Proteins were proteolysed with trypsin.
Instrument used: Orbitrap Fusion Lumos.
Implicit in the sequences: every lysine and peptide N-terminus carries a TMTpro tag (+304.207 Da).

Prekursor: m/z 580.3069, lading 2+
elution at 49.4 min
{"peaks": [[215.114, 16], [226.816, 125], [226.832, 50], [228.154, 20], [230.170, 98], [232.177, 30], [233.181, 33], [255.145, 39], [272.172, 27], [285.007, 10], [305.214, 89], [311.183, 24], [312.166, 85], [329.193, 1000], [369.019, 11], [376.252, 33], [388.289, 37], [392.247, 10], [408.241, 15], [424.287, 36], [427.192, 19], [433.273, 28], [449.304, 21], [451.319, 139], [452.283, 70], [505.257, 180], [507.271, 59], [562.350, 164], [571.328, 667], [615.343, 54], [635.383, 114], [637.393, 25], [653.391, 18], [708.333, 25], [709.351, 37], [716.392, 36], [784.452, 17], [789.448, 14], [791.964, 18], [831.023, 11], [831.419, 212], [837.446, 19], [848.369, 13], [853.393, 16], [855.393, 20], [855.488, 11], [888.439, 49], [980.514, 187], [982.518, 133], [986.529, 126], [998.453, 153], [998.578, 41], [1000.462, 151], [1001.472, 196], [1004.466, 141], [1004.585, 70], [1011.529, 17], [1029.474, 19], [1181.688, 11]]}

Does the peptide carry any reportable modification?
No, there is none to report.

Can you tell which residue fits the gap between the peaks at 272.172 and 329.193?
The separation is 57.021, consistent with glycine (G) at residue mass 57.021.

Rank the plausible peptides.
FYTDGPR
Match confidence: 0.98

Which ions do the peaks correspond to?
y_2 (272.17), y_3 (329.19), y_6 (708.33), b_1 (452.28), b_2 (615.34), b_3 (716.39), b_4 (831.42), b_5 (888.44), y_2-NH3 (255.15), y_3-H2O (311.18), y_3-NH3 (312.17), y_4-NH3 (427.19), a_1 (424.29), whole tag (305.21)

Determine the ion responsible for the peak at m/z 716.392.
Peak m/z 716.392 -> b_3: the first 3 residues (FYT), charge 1+.

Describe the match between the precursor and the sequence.
Referenced to the computed m/z of 580.3070, the error is -0.1 ppm.

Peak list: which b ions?
b1, b2, b3, b4 and b5.